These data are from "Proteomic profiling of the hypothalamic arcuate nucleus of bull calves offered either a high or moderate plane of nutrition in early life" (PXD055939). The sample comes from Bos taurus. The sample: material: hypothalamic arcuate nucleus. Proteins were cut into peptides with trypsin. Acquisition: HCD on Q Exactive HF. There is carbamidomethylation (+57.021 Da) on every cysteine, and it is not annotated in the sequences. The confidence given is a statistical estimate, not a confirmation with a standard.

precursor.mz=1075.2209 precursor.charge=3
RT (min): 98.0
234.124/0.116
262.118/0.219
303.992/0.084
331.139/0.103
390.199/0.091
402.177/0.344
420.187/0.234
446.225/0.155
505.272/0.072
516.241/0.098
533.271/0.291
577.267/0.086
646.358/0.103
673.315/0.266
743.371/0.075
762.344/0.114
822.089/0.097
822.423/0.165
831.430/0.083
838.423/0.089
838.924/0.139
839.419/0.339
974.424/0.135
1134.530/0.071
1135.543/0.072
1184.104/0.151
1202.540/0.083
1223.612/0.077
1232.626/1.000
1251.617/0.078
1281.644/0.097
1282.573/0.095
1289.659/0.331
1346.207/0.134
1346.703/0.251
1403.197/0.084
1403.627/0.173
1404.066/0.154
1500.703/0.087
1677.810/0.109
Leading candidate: NFSAIINPPQACILAIGASEDRLVPADNEK
Assignment confidence: 90%
Other candidates: none
Molecular formula: C140H227N39O46S | Share of listed intensity explained: 60% | Bonds covered: 8 of 29 | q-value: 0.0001 | From protein: Dihydrolipoyllysine-residue acetyltransferase component of pyruvate dehydrogenase complex (DLAT, P11180) | Protein's organism: Bos taurus | Order not fixed by the main ion series: N1-F2, S3-A4, P9-V24, P25-D27, N28-K30
Assignments: 1232.63 = y23++; 402.18 = b4-H2O; 1289.66 = y24++; 533.27 = b5; 673.32 = y6; 1346.70 = y25++ isotope; 420.19 = b4; 262.12 = b2; 1184.10 = y22++; 1346.21 = y25++; 234.12 = a2; 646.36 = b6; 331.14 = b3-H2O; 516.24 = b5-NH3; 390.20 = y3; 1223.61 = y23-H2O++; 743.37 = b7-NH3; 505.27 = a5